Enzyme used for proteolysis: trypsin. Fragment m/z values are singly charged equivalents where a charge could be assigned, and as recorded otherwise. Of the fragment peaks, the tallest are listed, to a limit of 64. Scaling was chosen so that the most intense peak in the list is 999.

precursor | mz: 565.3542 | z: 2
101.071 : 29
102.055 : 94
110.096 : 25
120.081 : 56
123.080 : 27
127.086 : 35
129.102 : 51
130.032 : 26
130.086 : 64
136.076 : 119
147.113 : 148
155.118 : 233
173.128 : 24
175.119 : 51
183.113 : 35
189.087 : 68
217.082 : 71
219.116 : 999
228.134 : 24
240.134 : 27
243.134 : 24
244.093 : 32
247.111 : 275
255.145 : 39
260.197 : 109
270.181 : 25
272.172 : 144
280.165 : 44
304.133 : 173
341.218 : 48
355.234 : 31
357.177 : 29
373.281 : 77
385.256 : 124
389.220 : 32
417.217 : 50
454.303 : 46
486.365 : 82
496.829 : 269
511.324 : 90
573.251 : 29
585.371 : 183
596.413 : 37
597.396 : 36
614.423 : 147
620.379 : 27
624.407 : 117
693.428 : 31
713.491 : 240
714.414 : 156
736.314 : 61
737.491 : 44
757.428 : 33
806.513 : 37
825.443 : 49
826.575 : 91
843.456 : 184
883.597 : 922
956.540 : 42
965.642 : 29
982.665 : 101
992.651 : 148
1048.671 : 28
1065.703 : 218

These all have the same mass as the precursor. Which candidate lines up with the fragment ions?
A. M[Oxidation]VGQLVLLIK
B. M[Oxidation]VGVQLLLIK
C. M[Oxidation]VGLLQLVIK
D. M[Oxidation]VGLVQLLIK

D, sequence M[Oxidation]VGLVQLLIK.

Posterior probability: 99%
Peak annotations: 101.071 Imm-Q, 129.102 y1-H2O, 130.086 y1-NH3, 147.113 y1, 183.113 b2-CH4SO, 219.116 a2, 228.134 internal VQ, 240.134 b3-CH4SO, 247.111 b2, 260.197 y2, 270.181 internal VGL, 304.133 b3, 341.218 internal LVQ, 355.234 internal QLL, 373.281 y3, 389.220 a4, 417.217 b4, 454.303 internal LVQL, 486.365 y4, 597.396 y5-NH3, 614.423 y5, 693.428 b7-CH4SO, 713.491 y6, 757.428 b7, 806.513 b8-CH4SO, 826.575 y7, 883.597 y8, 965.642 y9-NH3, 982.665 y9